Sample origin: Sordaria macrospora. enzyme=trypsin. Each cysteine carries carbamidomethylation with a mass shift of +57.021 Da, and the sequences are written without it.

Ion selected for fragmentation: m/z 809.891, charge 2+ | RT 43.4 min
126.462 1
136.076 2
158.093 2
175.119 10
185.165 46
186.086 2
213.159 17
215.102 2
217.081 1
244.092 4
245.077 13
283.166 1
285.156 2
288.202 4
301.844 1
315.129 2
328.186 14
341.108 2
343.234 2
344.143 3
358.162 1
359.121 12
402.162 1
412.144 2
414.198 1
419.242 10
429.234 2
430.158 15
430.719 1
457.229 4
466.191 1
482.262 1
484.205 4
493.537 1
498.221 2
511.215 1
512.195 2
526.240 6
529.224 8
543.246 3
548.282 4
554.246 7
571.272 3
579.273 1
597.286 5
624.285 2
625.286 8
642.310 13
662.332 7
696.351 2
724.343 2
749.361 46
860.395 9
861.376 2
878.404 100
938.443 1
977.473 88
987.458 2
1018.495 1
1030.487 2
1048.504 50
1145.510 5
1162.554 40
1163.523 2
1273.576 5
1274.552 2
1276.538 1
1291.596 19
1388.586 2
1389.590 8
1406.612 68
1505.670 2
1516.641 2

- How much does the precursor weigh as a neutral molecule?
  Mass (neutral) 1617.767 Da, computed as (m/z − 1.00728) × 2.

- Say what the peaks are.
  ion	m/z
y1+	175.119
y2+	288.202
y3+	419.242
y4+	548.282
y5+	662.332
y6+	749.361
y7+	878.404
y8+	977.473
y9+	1048.504
y10+	1162.554
y11+	1291.596
y12+	1406.612
b2+	213.159
b3+	328.186
b4+	457.229
b5+	571.272
b6+	642.310
y1-NH3+	158.093
y7-H2O+	860.395
y7-NH3+	861.376
y9-H2O+	1030.487
y10-NH3+	1145.510
y11-H2O+	1273.576
y11-NH3+	1274.552
y12-NH3+	1389.590
b5-NH3+	554.246
b6-NH3+	625.286
b7-NH3+	724.343
a2+	185.165
a4+	429.234
internal NA	186.086
internal VD	215.102
internal ES	217.081
internal EN	244.092
internal DE	245.077
internal NAV	285.156
internal ENA	315.129
internal DEN-H2O	341.108
internal VDE	344.143
internal DEN	359.121
internal ENAV	414.198
internal DENA	430.158

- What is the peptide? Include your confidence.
  LVDENAVESNEMLR (confident)

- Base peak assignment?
  Identity of m/z 878.404: y7+ - the last 7 residues (ESNEMLR), charge 1+.

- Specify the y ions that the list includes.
  y1, y2, y3, y4, y5, y6, y7, y8, y9, y10, y11 and y12.

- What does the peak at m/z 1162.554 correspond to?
  The m/z 1162.554 peak is y10+, meaning the last 10 residues (NAVESNEMLR), charge 1+.

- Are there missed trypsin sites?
  Missed cleavages: none.